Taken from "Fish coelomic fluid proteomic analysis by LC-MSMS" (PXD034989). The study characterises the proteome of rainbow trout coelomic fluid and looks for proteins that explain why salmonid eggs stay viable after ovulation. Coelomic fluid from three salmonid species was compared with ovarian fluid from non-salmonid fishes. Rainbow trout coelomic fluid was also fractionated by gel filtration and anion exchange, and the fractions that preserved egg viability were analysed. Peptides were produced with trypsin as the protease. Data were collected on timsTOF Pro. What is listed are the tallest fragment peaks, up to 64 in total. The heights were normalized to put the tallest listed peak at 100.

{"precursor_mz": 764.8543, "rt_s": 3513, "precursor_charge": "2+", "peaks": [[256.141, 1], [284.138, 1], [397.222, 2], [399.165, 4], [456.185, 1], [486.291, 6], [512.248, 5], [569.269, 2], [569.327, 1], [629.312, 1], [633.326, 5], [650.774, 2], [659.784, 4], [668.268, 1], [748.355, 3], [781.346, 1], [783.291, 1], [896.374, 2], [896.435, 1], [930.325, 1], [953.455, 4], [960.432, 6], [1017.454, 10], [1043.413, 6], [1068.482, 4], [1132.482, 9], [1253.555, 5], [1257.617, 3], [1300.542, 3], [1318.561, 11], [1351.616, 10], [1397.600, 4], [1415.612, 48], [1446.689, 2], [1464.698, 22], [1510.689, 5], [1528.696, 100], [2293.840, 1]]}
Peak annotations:
* 486.291 = y4
* 633.326 = y5
* 748.355 = y6
* 960.432 = y8
* 1017.454 = y9
* 1132.482 = y10
* 1318.561 = y11
* 659.784 = y11^2
* 1415.612 = y12
* 397.222 = b3
* 512.248 = b4
* 569.269 = b5
* 781.346 = b7
* 896.374 = b8
* 1043.413 = b9
* 1253.555 = b11
* 569.327 = y5-CH4SO
* 896.435 = y8-CH4SO
* 953.455 = y9-CH4SO
* 1068.482 = y10-CH4SO
* 1300.542 = y11-H2O
* 650.774 = y11-H2O^2
* 1351.616 = y12-CH4SO
* 1397.600 = y12-H2O
* 1528.696 = precursor
* 284.138 = int PW
* 399.165 = int PWD
* 456.185 = int PWDG
* 668.268 = int PWDGPD
Interpretation: LPWDGPDDM[+15.9949]PLEK - 99%
Mods: oxidation on M9 | Molecular formula: C68H101N15O23S | Calculated monoisotopic mass: 1527.6915 Da | Intensity explained: 88% | Bonds covered: 9 of 12 | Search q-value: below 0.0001 | Precursor neutral mass: 1527.694 Da | Residues the ladder does not order: P6-D7, P10-L11, E12-K13